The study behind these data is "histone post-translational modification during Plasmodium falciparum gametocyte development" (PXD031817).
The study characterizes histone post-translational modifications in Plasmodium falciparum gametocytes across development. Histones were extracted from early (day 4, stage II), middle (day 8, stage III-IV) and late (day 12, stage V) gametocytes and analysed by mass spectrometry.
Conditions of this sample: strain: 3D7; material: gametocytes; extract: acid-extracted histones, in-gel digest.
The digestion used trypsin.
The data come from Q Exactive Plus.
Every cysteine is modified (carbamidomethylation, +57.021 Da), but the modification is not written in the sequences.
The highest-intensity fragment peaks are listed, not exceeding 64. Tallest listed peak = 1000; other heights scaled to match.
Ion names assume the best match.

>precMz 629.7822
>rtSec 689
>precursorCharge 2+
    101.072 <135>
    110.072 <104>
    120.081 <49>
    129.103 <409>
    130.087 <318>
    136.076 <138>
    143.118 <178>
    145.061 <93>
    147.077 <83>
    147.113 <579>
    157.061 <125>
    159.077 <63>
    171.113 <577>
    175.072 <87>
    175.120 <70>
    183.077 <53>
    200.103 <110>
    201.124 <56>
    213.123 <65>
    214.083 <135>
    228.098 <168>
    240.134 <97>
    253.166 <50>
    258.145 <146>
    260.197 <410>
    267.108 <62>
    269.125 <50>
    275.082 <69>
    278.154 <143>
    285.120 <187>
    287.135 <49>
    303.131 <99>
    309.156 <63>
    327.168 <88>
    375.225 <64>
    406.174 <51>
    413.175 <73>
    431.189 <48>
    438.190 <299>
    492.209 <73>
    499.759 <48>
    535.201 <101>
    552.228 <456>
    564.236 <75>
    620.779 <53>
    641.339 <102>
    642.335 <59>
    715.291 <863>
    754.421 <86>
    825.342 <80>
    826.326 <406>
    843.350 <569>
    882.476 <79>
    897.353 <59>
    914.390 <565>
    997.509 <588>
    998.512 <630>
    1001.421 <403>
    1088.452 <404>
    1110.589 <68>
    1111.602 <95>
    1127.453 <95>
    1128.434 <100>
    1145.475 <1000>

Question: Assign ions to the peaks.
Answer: y1 = 147.113; y2 = 278.154; y4 = 552.228; y5 = 715.291; y6 = 843.350; y7 = 914.390; y8 = 1001.421; y9 = 1088.452; y10 = 1145.475; b2 = 171.113; b3 = 258.145; y1-H2O = 129.103; y1-NH3 = 130.087; y4-NH3 = 535.201; y6-NH3 = 826.326; y7-NH3 = 897.353; y8-H2O^2 = 492.209; y10-H2O = 1127.453; y10-H2O^2 = 564.236; b3-H2O = 240.134; b4-H2O = 327.168; a2 = 143.118; parent-H2O^2 = 620.779; int GS = 145.061; int SS-CO = 147.077; int SS-H2O = 157.061; int SA = 159.077; int SS = 175.072; int AQ = 200.103; int SAQ-H2O = 269.125; int NC = 275.082; int SAQ = 287.135; int GSSA = 303.131; int QYN = 406.174; imm(Q) = 101.072; imm(Y) = 136.076

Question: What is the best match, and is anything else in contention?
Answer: IGSSAQYNCMK
P(correct): 99%

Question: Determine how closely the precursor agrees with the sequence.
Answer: The m/z calculates to 629.7814, so the error is +1.3 ppm.